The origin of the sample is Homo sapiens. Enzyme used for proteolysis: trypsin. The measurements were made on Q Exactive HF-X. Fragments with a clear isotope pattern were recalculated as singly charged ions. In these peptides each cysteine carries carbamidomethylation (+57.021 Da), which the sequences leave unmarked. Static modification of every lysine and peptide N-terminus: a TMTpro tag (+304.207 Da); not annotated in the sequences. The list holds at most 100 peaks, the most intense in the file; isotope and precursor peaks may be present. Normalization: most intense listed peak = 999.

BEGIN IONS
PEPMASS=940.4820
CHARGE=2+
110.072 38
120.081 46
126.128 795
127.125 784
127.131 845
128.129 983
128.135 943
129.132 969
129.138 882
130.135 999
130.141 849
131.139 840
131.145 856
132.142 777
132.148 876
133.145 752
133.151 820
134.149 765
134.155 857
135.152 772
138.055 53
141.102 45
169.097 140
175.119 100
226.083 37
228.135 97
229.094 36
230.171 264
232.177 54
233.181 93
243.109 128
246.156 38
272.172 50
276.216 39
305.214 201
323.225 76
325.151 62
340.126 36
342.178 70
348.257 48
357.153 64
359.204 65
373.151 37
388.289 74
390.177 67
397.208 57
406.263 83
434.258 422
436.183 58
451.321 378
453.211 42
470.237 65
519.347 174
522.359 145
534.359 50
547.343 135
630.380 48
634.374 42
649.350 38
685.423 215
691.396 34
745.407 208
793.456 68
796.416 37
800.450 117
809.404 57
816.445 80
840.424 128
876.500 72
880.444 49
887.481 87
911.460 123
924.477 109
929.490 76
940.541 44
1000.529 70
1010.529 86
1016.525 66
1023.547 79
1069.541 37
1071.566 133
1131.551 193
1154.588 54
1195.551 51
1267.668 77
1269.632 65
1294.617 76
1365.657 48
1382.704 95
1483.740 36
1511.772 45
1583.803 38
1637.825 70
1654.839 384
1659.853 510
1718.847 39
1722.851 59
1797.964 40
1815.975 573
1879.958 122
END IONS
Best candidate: EIM(+15.99)DAAEDYAK (99%)
Monoisotopic mass: 1878.9530 Da; Precursor mass error: -1.9 ppm; Explained intensity: 79%; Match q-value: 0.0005; Protein: Aspartate--tRNA ligase, cytoplasmic (DARS1, P14868); Species: Homo sapiens; Observed mass: 1878.949 Da
Fragment matches: 451.321 -> y1, 522.359 -> y2, 685.423 -> y3, 800.450 -> y4, 929.490 -> y5, 1000.529 -> y6, 1071.566 -> y7, 434.258 -> b1, 547.343 -> b2, 809.404 -> b4, 880.444 -> b5, 1195.551 -> b8, 1269.632 -> y9-CH4SO, 630.380 -> b3-CH4SO, 745.407 -> b4-CH4SO, 816.445 -> b5-CH4SO, 887.481 -> b6-CH4SO, 1016.525 -> b7-CH4SO, 1131.551 -> b8-CH4SO, 1294.617 -> b9-CH4SO, 1365.657 -> b10-CH4SO, 406.263 -> a1, 519.347 -> a2, 1879.958 -> precursor, 305.214 -> cleaved tag, 126.128 -> reporter ion, 127.125 -> reporter ion, 127.131 -> reporter ion, 128.129 -> reporter ion, 128.135 -> reporter ion, 129.132 -> reporter ion, 129.138 -> reporter ion, 130.135 -> reporter ion, 130.141 -> reporter ion, 131.139 -> reporter ion, 131.145 -> reporter ion, 132.142 -> reporter ion, 132.148 -> reporter ion, 133.145 -> reporter ion, 133.151 -> reporter ion, 134.149 -> reporter ion, 134.155 -> reporter ion, 135.152 -> reporter ion